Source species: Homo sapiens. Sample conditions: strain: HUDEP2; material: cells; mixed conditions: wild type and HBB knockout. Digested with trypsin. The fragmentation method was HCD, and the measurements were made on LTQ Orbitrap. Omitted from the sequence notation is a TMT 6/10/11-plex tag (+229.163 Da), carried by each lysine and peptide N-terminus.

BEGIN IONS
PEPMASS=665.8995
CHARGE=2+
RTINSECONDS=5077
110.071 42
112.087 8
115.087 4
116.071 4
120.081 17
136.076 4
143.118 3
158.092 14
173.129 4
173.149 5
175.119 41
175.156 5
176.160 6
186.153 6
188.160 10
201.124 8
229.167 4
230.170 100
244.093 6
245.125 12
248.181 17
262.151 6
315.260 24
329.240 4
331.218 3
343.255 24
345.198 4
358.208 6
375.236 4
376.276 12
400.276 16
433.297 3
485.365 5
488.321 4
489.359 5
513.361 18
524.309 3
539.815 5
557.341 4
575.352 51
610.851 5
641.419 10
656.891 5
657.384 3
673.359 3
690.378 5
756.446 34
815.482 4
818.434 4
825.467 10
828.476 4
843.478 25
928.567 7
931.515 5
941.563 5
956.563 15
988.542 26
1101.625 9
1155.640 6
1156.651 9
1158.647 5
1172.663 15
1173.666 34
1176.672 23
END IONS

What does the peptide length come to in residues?
Residues: 10.

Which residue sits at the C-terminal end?
Residue: arginine (R).

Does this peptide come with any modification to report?
No.

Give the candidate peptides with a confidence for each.
IGLQDSLLSR
Assignment confidence: 0.99
Not ruled out: none

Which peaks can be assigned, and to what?
cleaved tag = 230.170, y5 = 575.352, y1 = 175.119, b5 = 756.446, y9 = 988.542, b6 = 843.478, b1 = 343.255, a1 = 315.260, b3 = 513.361, b2 = 400.276, b7 = 956.563, y1-17 = 158.092, y2-17 = 245.125, b6-18 = 825.467, b4 = 641.419, imm R-17 = 112.087, internal SL = 201.124, a7 = 928.567, y3-17 = 358.208, internal QD = 244.093, y2 = 262.151, a3 = 485.365, p-18(2+) = 656.891, y6 = 690.378, y8 = 931.515, y3 = 375.236, y5-18 = 557.341, y7 = 818.434, a6 = 815.482, y4 = 488.321, internal SL-28 = 173.129, p-17(2+) = 657.384, y6-17 = 673.359

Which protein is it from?
DNA replication licensing factor MCM3 (MCM3, P25205), residues 469 to 478.

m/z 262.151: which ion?
The signal at m/z 262.151 corresponds to y2, namely the last 2 residues (SR), charge 1+.

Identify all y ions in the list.
y1, y2, y3, y4, y5, y6, y7, y8 and y9.

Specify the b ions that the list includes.
b1, b2, b3, b4, b5, b6 and b7.